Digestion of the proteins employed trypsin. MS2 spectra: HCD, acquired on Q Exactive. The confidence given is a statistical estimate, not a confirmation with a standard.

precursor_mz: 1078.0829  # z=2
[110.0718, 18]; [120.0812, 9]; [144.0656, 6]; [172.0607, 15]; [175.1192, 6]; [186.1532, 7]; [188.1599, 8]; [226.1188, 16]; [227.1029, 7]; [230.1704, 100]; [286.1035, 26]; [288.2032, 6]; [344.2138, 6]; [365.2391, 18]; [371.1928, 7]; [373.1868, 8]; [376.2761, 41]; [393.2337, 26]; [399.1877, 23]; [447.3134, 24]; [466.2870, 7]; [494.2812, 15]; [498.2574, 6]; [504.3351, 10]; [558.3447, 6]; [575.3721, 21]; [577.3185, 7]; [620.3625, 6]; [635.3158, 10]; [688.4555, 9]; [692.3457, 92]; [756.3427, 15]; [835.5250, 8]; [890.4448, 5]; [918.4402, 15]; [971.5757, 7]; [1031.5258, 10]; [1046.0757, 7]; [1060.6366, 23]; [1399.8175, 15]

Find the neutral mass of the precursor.
Applying (m/z − 1.00728) × 2 yields 2154.151 Da.

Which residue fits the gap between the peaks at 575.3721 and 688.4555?
Difference 113.0834, in line with leucine or isoleucine (L/I) (residue mass 113.0841).

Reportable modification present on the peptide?
Yes, the following: a TMT 6/10/11-plex tag on the N-terminus, oxidation on M3 and a TMT 6/10/11-plex tag on K14.

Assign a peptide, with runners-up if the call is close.
- [TMT6plex]-YTM[Oxidation]DPELPQFIQAK[TMT6plex] (0.99)

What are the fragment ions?
| m/z | ion |
|---|---|
| 120.0812 | immonium F |
| 230.1704 | cleaved tag |
| 365.2391 | a1 |
| 373.1868 | int(PQF) |
| 376.2761 | y1 |
| 393.2337 | b1 |
| 447.3134 | y2 |
| 466.2870 | a2 |
| 494.2812 | b2 |
| 558.3447 | y3-NH3 |
| 575.3721 | y3 |
| 577.3185 | b3-CH4SO |
| 688.4555 | y4 |
| 692.3457 | b4-CH4SO |
| 756.3427 | b4 |
| 835.5250 | y5 |
| 918.4402 | b6-CH4SO |
| 1031.5258 | b7-CH4SO |
| 1046.0757 | precursor-CH4SO++ |
| 1060.6366 | y7 |
| 1399.8175 | y10 |